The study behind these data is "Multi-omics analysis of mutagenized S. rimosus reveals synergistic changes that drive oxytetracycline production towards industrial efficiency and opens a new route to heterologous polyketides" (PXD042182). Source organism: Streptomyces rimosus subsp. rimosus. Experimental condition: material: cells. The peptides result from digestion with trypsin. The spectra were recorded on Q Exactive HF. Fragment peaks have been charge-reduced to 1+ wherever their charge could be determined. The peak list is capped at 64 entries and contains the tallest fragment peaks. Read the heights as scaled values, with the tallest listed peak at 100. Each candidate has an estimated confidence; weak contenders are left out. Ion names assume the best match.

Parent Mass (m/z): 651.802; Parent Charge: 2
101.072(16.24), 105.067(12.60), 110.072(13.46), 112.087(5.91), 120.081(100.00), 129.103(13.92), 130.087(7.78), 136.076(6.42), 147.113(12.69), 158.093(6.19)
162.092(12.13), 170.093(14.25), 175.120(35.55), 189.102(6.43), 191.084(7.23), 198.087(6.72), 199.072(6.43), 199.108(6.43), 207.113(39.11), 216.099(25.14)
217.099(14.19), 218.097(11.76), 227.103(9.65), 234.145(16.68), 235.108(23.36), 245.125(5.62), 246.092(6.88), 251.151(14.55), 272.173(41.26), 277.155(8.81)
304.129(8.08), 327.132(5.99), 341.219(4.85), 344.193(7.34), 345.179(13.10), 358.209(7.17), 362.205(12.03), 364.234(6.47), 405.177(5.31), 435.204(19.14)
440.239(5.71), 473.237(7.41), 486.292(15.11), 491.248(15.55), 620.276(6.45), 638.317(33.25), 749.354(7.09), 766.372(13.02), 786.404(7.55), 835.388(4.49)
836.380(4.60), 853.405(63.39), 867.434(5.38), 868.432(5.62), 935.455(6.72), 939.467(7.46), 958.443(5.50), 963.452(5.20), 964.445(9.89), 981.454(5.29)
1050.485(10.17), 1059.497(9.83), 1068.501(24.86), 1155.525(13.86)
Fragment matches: 101.072 = immonium Q, 120.081 = immonium F, 129.103 = y1-H2O, 130.087 = y1-NH3, 147.113 = y1, 198.087 = internal SQ-H2O, 207.113 = a2, 216.099 = internal SQ, 217.099 = b2-H2O, 234.145 = y2, 235.108 = b2, 304.129 = b3-H2O, 344.193 = y3-H2O, 345.179 = y3-NH3, 362.205 = y3, 405.177 = internal QFE, 473.237 = y4-H2O, 491.248 = y4, 638.317 = y5, 749.354 = y6-NH3, 766.372 = y6, 835.388 = y7-H2O, 836.380 = y7-NH3, 853.405 = y7, 963.452 = y8-H2O, 964.445 = y8-NH3, 981.454 = y8, 1050.485 = y9-H2O, 1068.501 = y9, 1155.525 = y10
Candidate: FSSQSQFEQSK, probability 99%
Elemental formula: C56H83N15O21 | Theoretical neutral mass: 1301.5888 Da | Backbone bonds with an ion: 10 of 10 | From protein: SLATT domain-containing protein (SRIMR7_00010, A0ABY3YRN6) | Residues: 16-26 | Species: Streptomyces rimosus | Precursor neutral mass: 1301.589 Da | Stretches of unproven order: none